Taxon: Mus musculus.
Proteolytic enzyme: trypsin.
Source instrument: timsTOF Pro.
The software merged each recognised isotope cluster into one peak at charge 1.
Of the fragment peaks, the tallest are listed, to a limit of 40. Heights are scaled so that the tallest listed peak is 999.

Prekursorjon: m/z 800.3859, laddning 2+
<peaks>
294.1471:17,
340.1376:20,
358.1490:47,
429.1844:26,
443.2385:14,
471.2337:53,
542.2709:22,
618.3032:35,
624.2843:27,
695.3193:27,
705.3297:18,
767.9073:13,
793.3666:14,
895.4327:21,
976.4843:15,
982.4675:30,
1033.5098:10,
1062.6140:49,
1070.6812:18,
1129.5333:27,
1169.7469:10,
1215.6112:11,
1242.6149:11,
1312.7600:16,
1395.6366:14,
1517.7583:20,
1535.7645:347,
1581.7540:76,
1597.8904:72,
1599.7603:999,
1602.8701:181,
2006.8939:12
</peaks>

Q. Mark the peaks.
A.
- 294.1471: y2 +M[Oxidation]K
- 624.2843: y5 +GC[Carbamidomethyl]L
- 695.3193: y6 +A
- 895.4327: y8 +SL
- 982.4675: y9 +S
- 1129.5333: y10 +F
- 1242.6149: y11 +I
- 358.1490: b3 +HGY
- 471.2337: b4 +I
- 618.3032: b5 +F
- 705.3297: b6 +S
- 976.4843: b9 +SLA
- 1033.5098: b10 +G
- 340.1376: b3-H2O
- 443.2385: a4
- 1599.7603: prec

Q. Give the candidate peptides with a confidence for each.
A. HGYIFSSLAGC[Carbamidomethyl]LM[Oxidation]K
Confidence: very high
Other candidates: n/a

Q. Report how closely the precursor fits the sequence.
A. theoretical_mz=800.3865; error=-0.8 ppm.